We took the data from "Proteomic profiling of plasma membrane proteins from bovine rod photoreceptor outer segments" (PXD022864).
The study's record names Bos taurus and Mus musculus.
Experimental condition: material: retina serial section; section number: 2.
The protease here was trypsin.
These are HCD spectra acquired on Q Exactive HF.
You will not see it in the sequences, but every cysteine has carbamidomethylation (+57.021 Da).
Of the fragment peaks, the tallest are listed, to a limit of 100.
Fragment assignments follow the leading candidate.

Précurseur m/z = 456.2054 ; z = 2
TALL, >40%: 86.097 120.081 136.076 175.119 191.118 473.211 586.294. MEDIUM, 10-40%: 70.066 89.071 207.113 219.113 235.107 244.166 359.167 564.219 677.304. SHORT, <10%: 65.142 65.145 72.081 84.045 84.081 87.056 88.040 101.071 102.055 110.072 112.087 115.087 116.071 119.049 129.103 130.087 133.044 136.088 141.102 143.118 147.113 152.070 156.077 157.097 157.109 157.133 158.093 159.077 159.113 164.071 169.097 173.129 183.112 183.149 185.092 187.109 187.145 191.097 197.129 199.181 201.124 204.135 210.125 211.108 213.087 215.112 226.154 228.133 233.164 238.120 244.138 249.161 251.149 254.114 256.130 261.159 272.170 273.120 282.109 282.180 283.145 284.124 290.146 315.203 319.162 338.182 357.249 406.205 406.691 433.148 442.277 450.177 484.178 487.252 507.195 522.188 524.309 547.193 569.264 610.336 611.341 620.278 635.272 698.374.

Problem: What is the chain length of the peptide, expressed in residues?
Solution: Number of residues: 7.

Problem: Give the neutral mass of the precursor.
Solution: 910.396 Da, where the mass equals 2 times (m/z − 1.00728).

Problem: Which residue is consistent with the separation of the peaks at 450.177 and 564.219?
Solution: The gap is 114.042, which matches asparagine (N), residue mass 114.043.

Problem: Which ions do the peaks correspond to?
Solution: 86.097 [immonium L/I] | 87.056 [immonium N] | 88.040 [immonium D] | 112.087 [immonium R-17] | 133.044 [immonium C(cam)] | 136.076 [immonium Y] | 157.109 [y1-18] | 158.093 [y1-17] | 175.119 [y1] | 207.113 [a2] | 235.107 [b2] | 273.120 [y2-17] | 290.146 [y2] | 433.148 [y3-17] | 450.177 [y3] | 547.193 [y4-17] | 564.219 [y4] | 677.304 [y5]

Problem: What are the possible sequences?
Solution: {"AYLNCDR": "98%"}

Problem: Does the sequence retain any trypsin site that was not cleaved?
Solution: Missed sites: 0.

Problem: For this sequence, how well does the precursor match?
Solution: Calc. m/z 456.2056, error -0.5 ppm.

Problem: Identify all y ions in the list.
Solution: y1, y2, y3, y4 and y5.